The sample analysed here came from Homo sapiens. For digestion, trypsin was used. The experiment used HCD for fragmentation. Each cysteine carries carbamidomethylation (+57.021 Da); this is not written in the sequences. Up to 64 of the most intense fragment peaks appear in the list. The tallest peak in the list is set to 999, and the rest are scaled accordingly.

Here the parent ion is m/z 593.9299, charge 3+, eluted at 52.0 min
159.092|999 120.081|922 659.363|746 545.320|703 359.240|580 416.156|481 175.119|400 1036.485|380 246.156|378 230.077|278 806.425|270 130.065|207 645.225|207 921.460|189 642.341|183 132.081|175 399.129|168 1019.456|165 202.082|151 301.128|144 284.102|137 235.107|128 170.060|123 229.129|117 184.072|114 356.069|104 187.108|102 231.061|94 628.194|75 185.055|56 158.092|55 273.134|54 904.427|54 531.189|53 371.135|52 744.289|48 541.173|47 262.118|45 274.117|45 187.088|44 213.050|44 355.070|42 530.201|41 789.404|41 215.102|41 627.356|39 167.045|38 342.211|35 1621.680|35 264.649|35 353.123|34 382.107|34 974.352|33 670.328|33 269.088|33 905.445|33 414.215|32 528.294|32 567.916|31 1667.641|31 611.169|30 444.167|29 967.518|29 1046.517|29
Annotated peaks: F immonium (120.081); y1-NH3 (158.092); W immonium (159.092); y1 (175.119); DV-CO internal (187.108); a2 (202.082); b2-NH3 (213.050); DV internal (215.102); y2-NH3 (229.129); b2 (230.077); DD internal (231.061); y2 (246.156); FN internal (262.118); y4-NH3^2 (264.649); NW-CO internal (273.134); NW internal (301.128); y3-NH3 (342.211); y3 (359.240); b3-NH3 (399.129); NWL internal (414.215); b3 (416.156); y4-NH3 (528.294); b4 (530.201); y4 (545.320); b5-NH3 (628.194); y5-NH3 (642.341); b5 (645.225); y5 (659.363); b6 (744.289); y6-NH3 (789.404); y6 (806.425); y7-NH3 (904.427); y7 (921.460); b8 (974.352); y8-NH3 (1019.456); y8 (1036.485)
Call: N(+0.98)NWNDVDDFNWLAR (leaning, 65%) or NN(+0.98)WNDVDDFNWLAR (doubtful, 30%)
Protein's organism: Homo sapiens
Measured neutral mass: 1778.768 Da